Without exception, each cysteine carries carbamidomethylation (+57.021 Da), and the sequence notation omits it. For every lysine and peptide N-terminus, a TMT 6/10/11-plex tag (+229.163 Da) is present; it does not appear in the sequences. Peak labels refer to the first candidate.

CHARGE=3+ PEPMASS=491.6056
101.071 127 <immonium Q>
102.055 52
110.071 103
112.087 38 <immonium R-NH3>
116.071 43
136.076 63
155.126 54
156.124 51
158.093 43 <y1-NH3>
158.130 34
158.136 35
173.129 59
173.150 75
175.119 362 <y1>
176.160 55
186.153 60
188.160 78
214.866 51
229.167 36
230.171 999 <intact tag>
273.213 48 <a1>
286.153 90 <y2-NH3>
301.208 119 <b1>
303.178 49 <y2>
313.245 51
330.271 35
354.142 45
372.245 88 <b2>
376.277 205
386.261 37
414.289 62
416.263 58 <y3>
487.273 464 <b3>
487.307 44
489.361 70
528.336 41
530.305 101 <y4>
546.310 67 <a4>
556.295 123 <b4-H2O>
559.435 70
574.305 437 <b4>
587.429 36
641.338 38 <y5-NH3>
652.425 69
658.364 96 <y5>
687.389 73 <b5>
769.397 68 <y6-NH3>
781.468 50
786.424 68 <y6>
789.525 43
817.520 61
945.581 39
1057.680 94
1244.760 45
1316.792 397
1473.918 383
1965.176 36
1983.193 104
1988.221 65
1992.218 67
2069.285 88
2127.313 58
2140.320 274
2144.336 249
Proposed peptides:
  AADSLQQNLQR (prob. 99%)
Elemental formula: C58[13C]4H106N19[15N]O21 | Calculated mass: 1471.7946 Da | Precursor mass error: +0.3 ppm | Bond coverage: 10 of 10 | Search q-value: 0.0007 | Taxon: Homo sapiens | Order not shown by the fragments: none

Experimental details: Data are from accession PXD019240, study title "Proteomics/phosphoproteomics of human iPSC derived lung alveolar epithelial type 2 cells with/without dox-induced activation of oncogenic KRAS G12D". The sample analysed here came from Homo sapiens. Recorded for this sample: strain: iPSC line with NKX2-1 GFP and SFTPC tdTomato reporters; material: iPSC-derived alveolar epithelial type 2 cells; genotype: doxycycline-inducible KRAS G12D in AAVS1; extract: whole proteome; tmt mix: doxycycline vs vehicle. The sample was digested using trypsin. The instrument was Q Exactive HF-X. Peaks come from MaxQuant's processed lists, in which most multiply charged fragments are given as 1+.